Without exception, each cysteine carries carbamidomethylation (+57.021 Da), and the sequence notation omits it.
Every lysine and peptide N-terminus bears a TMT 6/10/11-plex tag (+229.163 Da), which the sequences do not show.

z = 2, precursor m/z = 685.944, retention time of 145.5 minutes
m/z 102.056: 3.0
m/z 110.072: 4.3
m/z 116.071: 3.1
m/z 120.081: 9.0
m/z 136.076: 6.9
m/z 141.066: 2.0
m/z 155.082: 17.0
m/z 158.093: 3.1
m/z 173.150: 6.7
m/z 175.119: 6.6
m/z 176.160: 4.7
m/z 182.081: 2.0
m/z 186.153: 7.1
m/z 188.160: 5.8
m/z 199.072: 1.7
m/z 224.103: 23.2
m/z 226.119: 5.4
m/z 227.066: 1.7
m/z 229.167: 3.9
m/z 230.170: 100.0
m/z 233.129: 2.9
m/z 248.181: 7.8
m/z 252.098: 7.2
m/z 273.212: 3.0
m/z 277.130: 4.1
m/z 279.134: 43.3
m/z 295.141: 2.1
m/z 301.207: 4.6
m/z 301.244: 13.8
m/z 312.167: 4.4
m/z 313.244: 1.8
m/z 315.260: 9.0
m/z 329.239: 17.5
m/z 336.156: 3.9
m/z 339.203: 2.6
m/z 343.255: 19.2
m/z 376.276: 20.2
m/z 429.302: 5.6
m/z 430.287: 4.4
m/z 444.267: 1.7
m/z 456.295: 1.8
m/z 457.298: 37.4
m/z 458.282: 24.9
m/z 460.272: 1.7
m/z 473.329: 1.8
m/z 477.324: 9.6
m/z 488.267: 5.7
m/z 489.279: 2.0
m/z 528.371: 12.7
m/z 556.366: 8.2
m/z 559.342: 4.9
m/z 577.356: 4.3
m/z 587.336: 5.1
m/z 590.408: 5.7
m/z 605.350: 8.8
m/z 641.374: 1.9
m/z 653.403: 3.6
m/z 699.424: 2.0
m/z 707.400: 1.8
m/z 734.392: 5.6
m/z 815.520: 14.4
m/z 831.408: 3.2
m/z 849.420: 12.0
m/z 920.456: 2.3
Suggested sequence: LNVPQLTK
Conf.: 0.99
PTMs: only the fixed ones
Molecular formula: C57[13C]8H113N13[15N]2O16
Intensity explained: 42%
Bonds covered: 6 of 7
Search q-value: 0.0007
Precursor neutral mass: 1369.873 Da
Order not fixed by the main ion series: P4-Q5
Matched peaks:
| m/z | ion |
|---|---|
| 230.17 | intact tag |
| 315.26 | a(1) |
| 339.20 | PQL internal |
| 343.26 | b(1) |
| 376.28 | y(1) |
| 429.30 | a(2) |
| 457.30 | b(2) |
| 477.32 | y(2) |
| 528.37 | a(3) |
| 556.37 | b(3) |
| 590.41 | y(3) |
| 815.52 | y(5) |

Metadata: Sample origin: Emiliania huxleyi. Digestion of the proteins employed trypsin. Run on Q Exactive HF, fragmented with HCD.